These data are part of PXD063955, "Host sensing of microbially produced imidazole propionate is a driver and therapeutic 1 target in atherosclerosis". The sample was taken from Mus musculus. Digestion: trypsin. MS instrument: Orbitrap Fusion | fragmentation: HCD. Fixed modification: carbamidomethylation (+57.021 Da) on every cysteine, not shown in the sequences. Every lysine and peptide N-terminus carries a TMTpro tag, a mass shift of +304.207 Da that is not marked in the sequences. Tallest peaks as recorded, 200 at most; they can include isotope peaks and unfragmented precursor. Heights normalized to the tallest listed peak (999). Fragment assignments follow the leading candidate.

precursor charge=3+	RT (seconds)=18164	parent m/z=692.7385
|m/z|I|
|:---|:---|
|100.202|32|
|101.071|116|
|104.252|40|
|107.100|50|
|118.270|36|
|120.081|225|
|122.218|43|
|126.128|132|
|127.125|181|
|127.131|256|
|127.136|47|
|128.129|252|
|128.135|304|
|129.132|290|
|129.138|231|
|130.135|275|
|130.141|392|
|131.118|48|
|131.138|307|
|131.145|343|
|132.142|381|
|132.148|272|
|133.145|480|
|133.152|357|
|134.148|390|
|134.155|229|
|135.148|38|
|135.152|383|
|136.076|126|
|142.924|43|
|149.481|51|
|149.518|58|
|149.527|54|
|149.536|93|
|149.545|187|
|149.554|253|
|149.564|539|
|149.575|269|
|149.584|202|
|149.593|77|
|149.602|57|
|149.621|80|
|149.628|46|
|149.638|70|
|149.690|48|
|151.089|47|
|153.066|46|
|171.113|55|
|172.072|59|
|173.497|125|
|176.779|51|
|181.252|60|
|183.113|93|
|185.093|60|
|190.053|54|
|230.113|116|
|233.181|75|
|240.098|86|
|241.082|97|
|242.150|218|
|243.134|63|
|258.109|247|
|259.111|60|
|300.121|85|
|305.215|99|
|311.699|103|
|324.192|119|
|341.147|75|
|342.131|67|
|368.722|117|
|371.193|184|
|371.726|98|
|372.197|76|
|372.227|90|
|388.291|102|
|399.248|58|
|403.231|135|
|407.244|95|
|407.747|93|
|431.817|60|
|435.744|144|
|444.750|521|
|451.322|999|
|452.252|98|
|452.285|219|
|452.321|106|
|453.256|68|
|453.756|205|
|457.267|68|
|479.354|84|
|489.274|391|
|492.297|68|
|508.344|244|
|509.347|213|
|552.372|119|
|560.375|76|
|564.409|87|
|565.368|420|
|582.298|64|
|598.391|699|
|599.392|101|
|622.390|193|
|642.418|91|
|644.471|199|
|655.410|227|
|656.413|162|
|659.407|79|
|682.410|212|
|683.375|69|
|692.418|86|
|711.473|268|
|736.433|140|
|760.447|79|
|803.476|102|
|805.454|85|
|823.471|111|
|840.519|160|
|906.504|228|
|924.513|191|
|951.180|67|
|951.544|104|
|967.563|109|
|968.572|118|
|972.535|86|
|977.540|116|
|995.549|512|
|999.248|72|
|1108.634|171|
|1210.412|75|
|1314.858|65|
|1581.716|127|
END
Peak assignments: y1 +K 451.322 | y2 +F 598.391 | y3 +L 711.473 | y4 +E 840.519 | y5 +Q 968.572 | b1 +F 452.285 | b2 +I 565.368 | b3 +G 622.390 | b4 +N 736.433 | b5 +S 823.471 | b6 +T 924.513 | b7 +A 995.549 | b8 +I 1108.634 | y5-NH3 951.544 | b5-H2O 805.454 | b6-H2O 906.504 | b7-H2O 977.540 | internal IQE 371.193 | immonium Q 101.071 | immonium F 120.081 | whole tag 305.215 | reporter ion 126.128 | reporter ion 127.125 | reporter ion 127.131 | reporter ion 127.136 | reporter ion 128.129 | reporter ion 128.135 | reporter ion 129.132 | reporter ion 129.138 | reporter ion 130.135 | reporter ion 130.141 | reporter ion 131.138 | reporter ion 131.145 | reporter ion 132.142 | reporter ion 132.148 | reporter ion 133.145 | reporter ion 133.152 | reporter ion 134.148 | reporter ion 134.155 | reporter ion 135.148 | reporter ion 135.152 | internal IQE isotope 372.197 | y1 isotope 452.321 | y2 isotope 599.392
Rank 1: FIGNSTAIQELFK 0.99
Mods: only the fixed ones; Theoretical neutral mass: 2075.1912 Da; Matched intensity: 53%; Bonds covered: 12 of 12; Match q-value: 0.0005; Observed mass: 2075.194 Da